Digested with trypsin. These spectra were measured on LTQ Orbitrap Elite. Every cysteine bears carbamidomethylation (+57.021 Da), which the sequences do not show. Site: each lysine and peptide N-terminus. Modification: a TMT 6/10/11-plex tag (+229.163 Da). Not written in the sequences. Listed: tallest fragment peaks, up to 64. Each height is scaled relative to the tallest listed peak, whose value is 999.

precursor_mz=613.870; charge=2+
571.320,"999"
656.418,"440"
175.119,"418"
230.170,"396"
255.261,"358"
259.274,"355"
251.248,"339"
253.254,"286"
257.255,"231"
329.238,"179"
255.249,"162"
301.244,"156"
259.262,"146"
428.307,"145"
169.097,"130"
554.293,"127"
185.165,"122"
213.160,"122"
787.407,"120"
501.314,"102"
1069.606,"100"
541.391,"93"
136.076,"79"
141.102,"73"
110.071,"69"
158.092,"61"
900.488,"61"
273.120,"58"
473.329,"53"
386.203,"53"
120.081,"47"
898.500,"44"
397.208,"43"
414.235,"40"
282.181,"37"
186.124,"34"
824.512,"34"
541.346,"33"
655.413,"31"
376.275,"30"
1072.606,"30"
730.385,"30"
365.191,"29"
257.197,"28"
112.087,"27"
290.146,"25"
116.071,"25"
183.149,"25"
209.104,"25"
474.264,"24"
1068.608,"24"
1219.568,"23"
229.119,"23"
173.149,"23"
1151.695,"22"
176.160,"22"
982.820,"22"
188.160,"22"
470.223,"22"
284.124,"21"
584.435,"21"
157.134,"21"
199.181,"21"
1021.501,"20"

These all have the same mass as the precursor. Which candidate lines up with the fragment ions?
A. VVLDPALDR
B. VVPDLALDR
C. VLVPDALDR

(A)
b and y ions matched to peaks: 10 for A, 7 for B and 7 for C.

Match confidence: near certain, 99%
Ions assigned: 571.320 y5, 656.418 b4, 175.119 y1, 230.170 tag ion, 329.238 b1, 301.244 a1, 428.307 b2, 169.097 PA internal, 554.293 y5-NH3, 185.165 VL-CO internal, 213.160 VL internal, 541.391 b3, 141.102 PA-CO internal, 158.092 y1-NH3, 273.120 y2-NH3, 386.203 y3-NH3, 898.500 y8, 397.208 LDPA internal, 282.181 PAL internal, 824.512 b6, 112.087 imm. R-NH3, 290.146 y2, 474.264 y4, 229.119 LD internal, 284.124 DPA internal